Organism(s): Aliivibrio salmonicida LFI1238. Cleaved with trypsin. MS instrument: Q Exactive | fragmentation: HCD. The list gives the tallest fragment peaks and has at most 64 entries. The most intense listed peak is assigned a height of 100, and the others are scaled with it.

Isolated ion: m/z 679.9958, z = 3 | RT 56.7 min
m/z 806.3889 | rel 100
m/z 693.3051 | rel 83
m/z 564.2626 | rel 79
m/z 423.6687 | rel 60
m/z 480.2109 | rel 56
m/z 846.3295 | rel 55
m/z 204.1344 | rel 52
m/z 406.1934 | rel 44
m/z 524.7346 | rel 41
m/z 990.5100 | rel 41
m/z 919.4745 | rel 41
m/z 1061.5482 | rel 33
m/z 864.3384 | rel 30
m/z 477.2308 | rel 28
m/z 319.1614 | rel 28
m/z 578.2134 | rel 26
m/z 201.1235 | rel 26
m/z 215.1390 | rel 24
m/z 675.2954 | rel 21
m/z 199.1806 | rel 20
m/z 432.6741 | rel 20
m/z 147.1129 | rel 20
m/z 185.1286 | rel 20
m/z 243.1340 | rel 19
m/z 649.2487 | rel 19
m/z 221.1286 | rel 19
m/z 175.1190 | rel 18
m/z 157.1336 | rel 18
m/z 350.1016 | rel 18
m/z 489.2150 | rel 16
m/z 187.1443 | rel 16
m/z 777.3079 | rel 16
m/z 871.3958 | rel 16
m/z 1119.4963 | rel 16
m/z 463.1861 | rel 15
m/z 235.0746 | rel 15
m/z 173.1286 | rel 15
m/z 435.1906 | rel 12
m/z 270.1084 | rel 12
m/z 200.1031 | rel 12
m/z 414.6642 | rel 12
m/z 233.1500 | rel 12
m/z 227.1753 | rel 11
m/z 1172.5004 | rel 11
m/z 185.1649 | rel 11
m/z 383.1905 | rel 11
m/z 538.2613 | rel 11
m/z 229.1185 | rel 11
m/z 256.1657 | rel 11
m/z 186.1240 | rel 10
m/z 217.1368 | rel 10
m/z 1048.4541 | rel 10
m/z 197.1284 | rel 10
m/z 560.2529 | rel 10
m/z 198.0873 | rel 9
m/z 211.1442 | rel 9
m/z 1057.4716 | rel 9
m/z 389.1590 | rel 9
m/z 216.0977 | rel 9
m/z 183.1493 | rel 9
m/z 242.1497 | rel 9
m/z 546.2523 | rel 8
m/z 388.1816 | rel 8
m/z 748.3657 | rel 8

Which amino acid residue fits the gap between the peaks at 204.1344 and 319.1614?
The spacing of 115.0270 matches aspartate (D), whose residue mass is 115.0269.

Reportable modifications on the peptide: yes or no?
Yes; oxidation on M1.

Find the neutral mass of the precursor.
2036.966 Da, calculated as (m/z − 1.00728) × 3.

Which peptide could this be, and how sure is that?
M[Oxidation]SDIDAQSLAAIIESASDGK [99%]

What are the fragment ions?
ion	m/z
y(1)+	147.1129
LA-CO internal	157.1336
SL-CO internal	173.1286
LA internal	185.1286
y(2)-H2O+	186.1240
QS-H2O internal	198.0873
II-CO internal	199.1806
AQ internal	200.1031
SL internal	201.1235
y(2)+	204.1344
IE-CO internal	215.1390
QS internal	216.0977
II internal	227.1753
DI internal	229.1185
b(2)+	235.0746
IE internal	243.1340
LAA internal	256.1657
y(3)+	319.1614
b(3)+	350.1016
y(4)-H2O+	388.1816
y(4)+	406.1934
a(4)+	435.1906
b(4)+	463.1861
y(5)+	477.2308
y(6)-H2O+	546.2523
y(6)+	564.2626
b(5)+	578.2134
b(6)+	649.2487
y(7)-H2O+	675.2954
y(7)+	693.3051
b(7)+	777.3079
y(8)+	806.3889
b(8)-H2O+	846.3295
b(8)+	864.3384
y(9)+	919.4745
y(10)+	990.5100
b(10)+	1048.4541
y(11)+	1061.5482
b(11)+	1119.4963

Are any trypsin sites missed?
Zero.

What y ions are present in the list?
y1, y2, y3, y4, y5, y6, y7, y8, y9, y10 and y11.

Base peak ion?
The peak at m/z 806.3889 is assigned to y(8)+, which represents the last 8 residues (IESASDGK), charge 1+.